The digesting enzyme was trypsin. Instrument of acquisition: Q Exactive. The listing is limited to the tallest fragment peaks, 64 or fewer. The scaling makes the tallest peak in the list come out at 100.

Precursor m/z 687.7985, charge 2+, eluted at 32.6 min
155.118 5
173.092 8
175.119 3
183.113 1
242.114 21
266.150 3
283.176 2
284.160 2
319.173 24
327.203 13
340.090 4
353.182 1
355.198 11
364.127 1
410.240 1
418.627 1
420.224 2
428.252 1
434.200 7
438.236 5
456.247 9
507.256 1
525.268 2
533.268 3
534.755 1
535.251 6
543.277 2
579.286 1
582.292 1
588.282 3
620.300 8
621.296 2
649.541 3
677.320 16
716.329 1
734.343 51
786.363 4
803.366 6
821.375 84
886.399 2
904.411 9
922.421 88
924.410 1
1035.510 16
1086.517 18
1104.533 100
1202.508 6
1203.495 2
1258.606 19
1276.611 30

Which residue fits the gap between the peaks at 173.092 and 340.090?
The difference is 166.998, which corresponds to serine (S) with phosphorylation, residue mass 166.998.

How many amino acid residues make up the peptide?
The peptide has 14 residues.

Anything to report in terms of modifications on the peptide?
Yes. Modification list: phosphorylation on S3.

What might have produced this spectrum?
TAS[Phospho]LTSGGSVDGSR
Confidence: 99%

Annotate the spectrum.
175.119 (y1 +R) | 319.173 (y3 +GS) | 434.200 (y4 +D) | 533.268 (y5 +V) | 620.300 (y6 +S) | 677.320 (y7 +G) | 734.343 (y8 +G) | 821.375 (y9 +S) | 922.421 (y10 +T) | 1035.510 (y11 +L) | 1202.508 (y12 +S[Phospho]) | 173.092 (b2 +TA) | 340.090 (b3 +S[Phospho]) | 716.329 (y8-H2O) | 803.366 (y9-H2O) | 904.411 (y10-H2O) | 1104.533 (y12-H3PO4) | 588.282 (y13-H3PO4++) | 242.114 (b3-H3PO4) | 355.198 (b4-H3PO4) | 456.247 (b5-H3PO4) | 543.277 (b6-H3PO4)

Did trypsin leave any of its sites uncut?
Count: 0.

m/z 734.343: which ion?
At m/z 734.343 the ion is y8, which denotes the last 8 residues (GGSVDGSR), charge 1+.